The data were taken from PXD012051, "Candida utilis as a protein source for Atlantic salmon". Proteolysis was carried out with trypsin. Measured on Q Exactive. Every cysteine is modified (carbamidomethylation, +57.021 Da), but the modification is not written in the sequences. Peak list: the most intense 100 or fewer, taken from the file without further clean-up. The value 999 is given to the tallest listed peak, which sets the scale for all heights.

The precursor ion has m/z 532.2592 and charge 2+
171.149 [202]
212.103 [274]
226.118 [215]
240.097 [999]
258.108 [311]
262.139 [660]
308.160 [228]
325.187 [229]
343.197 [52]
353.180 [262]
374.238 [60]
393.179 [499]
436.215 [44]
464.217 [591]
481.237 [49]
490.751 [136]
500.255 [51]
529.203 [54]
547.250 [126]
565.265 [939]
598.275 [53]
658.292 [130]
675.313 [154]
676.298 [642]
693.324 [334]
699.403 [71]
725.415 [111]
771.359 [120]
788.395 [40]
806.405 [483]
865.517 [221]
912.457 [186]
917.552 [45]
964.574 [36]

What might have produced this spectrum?
EQLQTAMDK [secure, 99%]

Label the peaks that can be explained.
mz,ion
262.139,y2
393.179,y3
464.217,y4
565.265,y5
693.324,y6
806.405,y7
258.108,b2
547.250,y5-H2O
675.313,y6-H2O
676.298,y6-NH3
788.395,y7-H2O
240.097,b2-H2O
353.180,b3-H2O
481.237,b4-H2O
343.197,a3

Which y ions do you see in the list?
y2, y3, y4, y5, y6 and y7.

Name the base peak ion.
It is b2-H2O at m/z 240.097: the first 2 residues (EQ), charge 1+ after loss of water.

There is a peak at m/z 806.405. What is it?
Peak m/z 806.405 -> y7: the last 7 residues (LQTAMDK), charge 1+.

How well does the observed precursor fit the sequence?
Taking 532.2581 as the calculated m/z, the error equals +2.1 ppm.